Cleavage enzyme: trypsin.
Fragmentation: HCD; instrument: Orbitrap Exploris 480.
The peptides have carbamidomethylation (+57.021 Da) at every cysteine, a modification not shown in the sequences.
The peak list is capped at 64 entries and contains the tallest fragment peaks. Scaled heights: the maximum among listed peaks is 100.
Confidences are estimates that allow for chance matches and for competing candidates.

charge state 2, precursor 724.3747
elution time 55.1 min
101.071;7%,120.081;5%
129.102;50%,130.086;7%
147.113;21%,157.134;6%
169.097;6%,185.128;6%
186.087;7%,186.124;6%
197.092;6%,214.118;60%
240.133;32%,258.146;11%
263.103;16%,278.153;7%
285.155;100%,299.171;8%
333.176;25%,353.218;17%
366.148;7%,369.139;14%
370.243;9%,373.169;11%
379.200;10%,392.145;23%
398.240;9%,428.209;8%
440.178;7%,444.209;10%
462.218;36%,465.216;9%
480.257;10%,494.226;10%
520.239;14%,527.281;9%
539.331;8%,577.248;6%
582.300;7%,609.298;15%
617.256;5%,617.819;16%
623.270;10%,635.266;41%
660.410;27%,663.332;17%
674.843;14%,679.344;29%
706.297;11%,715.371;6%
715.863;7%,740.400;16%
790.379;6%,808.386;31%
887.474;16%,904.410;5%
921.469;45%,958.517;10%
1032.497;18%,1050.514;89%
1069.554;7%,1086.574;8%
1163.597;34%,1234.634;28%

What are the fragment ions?
147.113 (y1 +K) | 278.153 (y2 +M) | 379.200 (y3 +T) | 494.226 (y4 +D) | 679.344 (y6 +GK) | 808.386 (y7 +E) | 921.469 (y8 +L) | 1050.514 (y9 +E) | 1163.597 (y10 +I) | 582.300 (y10++) | 1234.634 (y11 +A) | 617.819 (y11++) | 674.843 (y12++ +N) | 214.118 (b2 +VN) | 285.155 (b3 +A) | 398.240 (b4 +I) | 527.281 (b5 +E) | 1069.554 (b10) | 129.102 (y1-H2O) | 130.086 (y1-NH3) | 790.379 (y7-H2O) | 1032.497 (y9-H2O) | 197.092 (b2-NH3) | 186.124 (a2) | 370.243 (a4) | 715.371 (precursor-H2O++) | 715.863 (precursor-NH3++) | 157.134 (internal AI-CO) | 185.128 (internal AI) | 186.087 (internal NA) | 299.171 (internal NAI)

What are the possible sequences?
VNAIELEGKDTMK (prob. 0.99)

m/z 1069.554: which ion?
m/z 1069.554 is identified as b10, representing the first 10 residues (VNAIELEGKD), charge 1+.

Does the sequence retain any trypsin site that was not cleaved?
The missed-cleavage count is 1, with no cut after K9.

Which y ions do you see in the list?
y1, y2, y3, y4, y6, y7, y8, y9, y10, y11 and y12.

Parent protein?
N-acetyl-gamma-glutamyl-phosphate reductase (argC, Q1MIP7, Rhizobium johnstonii), residues 259 to 271; it is shared, with other genes numbering 1.